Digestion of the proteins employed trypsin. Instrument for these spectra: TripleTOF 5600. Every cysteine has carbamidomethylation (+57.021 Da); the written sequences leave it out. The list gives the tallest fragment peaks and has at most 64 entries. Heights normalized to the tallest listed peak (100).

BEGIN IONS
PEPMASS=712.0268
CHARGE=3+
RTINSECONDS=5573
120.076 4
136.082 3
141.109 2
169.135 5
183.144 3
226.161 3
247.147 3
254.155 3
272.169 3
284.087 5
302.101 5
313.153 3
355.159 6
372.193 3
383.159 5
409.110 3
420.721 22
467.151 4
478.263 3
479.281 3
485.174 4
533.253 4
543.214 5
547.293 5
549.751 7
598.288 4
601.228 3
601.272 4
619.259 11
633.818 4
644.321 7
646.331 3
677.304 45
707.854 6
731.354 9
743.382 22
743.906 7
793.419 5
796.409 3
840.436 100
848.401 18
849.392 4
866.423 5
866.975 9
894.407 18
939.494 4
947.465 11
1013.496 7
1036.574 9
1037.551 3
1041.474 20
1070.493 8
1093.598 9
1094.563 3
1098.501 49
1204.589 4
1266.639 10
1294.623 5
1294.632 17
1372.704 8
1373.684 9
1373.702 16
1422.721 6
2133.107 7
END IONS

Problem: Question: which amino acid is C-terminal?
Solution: R, arginine.

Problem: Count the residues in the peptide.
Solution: It contains 18 residues.

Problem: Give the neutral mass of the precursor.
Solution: The value is 2133.059 Da, the product of (m/z − 1.00728) and 3.

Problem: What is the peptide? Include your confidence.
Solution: RVCIDSYFGPVPPLCTPR
ID confidence: 0.99

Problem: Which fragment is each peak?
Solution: 272.169 is y2 +PR, 533.253 is y4 +CT, 646.331 is y5 +L, 743.382 is y6 +P, 372.193 is y6 2+, 840.436 is y7 +P, 420.721 is y7 2+, 939.494 is y8 +V, 1036.574 is y9 +P, 1093.598 is y10 +G, 547.293 is y10 2+, 644.321 is b5, 731.354 is b6 +S, 894.407 is b7 +Y, 1041.474 is b8 +F, 1098.501 is b9 +G, 549.751 is b9 2+, 598.288 is b10 2+ +P, 1294.623 is b11 +V, 1373.684 is b12-H2O

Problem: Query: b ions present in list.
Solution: b5, b6, b7, b8, b9, b10 and b11.

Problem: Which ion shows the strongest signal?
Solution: m/z 840.436 is y7: the last 7 residues (PPLCTPR), charge 1+.

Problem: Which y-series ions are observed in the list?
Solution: y2, y4, y5, y6, y7, y8, y9 and y10.